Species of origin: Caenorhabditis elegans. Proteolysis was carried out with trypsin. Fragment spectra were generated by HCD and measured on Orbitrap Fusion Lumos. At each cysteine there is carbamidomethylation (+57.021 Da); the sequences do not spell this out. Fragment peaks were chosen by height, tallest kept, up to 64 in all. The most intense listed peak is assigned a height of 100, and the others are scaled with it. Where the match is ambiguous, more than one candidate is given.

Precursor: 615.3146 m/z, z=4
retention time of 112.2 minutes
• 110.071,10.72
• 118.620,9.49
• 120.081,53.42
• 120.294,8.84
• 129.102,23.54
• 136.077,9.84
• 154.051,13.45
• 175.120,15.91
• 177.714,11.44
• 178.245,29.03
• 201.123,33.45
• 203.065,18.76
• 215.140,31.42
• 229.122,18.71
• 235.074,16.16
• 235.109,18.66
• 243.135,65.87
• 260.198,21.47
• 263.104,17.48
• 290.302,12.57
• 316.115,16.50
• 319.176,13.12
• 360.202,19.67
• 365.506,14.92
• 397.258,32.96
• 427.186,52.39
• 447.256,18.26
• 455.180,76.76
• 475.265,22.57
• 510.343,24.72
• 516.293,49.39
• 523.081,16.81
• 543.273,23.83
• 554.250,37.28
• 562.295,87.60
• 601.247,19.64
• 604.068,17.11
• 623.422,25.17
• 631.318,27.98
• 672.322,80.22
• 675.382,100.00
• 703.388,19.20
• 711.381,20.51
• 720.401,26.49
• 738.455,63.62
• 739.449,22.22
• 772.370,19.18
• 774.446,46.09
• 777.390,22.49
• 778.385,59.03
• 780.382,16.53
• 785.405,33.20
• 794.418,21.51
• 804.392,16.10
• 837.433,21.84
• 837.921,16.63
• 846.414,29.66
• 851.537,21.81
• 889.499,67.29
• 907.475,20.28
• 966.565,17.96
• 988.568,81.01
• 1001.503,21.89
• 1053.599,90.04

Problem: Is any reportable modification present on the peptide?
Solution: Yes, as follows: oxidation on M9.

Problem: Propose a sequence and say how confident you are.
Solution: VKEDAEISM(+15.99)GTDISDIDLIHIK
ID confidence: 99%
Other candidates: -

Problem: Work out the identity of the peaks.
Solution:
1053.599  y9
672.322  b6
738.455  y6
785.405  b7
397.258  y3
720.401  y13^2
623.422  y5
510.343  y4
543.273  b5
129.102  y1-H2O
837.433  y15^2
851.537  y7
260.198  y2
711.381  y13-H2O^2
966.565  y8
316.115  int. EDA
110.071  immonium H